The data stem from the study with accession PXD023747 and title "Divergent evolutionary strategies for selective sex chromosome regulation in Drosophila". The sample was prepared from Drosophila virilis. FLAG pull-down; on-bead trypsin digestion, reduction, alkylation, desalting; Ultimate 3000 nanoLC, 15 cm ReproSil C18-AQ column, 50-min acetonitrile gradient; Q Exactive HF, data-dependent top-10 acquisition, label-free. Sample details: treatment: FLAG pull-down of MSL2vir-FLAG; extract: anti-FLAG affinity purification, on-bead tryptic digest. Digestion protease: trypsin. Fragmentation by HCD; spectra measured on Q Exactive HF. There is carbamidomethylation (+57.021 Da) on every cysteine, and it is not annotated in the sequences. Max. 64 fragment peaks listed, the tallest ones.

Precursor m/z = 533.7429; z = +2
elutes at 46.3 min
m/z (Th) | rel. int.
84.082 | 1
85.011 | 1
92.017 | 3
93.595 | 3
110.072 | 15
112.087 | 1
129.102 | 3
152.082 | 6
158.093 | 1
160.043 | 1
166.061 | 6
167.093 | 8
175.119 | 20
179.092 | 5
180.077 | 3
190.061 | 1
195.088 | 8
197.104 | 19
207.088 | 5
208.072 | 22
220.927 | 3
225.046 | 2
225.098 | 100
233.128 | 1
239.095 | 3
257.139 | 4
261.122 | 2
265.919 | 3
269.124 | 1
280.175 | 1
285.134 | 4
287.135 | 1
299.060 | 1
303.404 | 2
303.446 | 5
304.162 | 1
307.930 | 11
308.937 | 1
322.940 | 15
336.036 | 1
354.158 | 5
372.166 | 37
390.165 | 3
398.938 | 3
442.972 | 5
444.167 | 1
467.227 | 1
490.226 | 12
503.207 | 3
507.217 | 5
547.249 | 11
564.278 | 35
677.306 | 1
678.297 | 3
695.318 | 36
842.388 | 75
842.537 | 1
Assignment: SHFMPYER
Reliability: 99%
Lower-ranked matches: none found
Modified residues: none; Elemental formula: C48H67N13O13S; Precursor mass error: +1.0 ppm; Backbone bonds with an ion: 7 of 7; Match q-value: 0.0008; Species: Drosophila virilis
Peak identities:
mz,ion
110.072,Imm-H
112.087,Imm-R-NH3
158.093,y1-NH3
175.119,y1
197.104,a2
207.088,b2-H2O
225.098,b2
233.128,internal PY-CO
257.139,internal HF-CO
261.122,internal PY
285.134,internal HF
287.135,y2-NH3
304.162,y2
354.158,b3-H2O
372.166,b3
390.165,internal PYE
467.227,y3
490.226,y7++
503.207,b4
547.249,y4-NH3
564.278,y4
677.306,y5-H2O
678.297,y5-NH3
695.318,y5
842.388,y6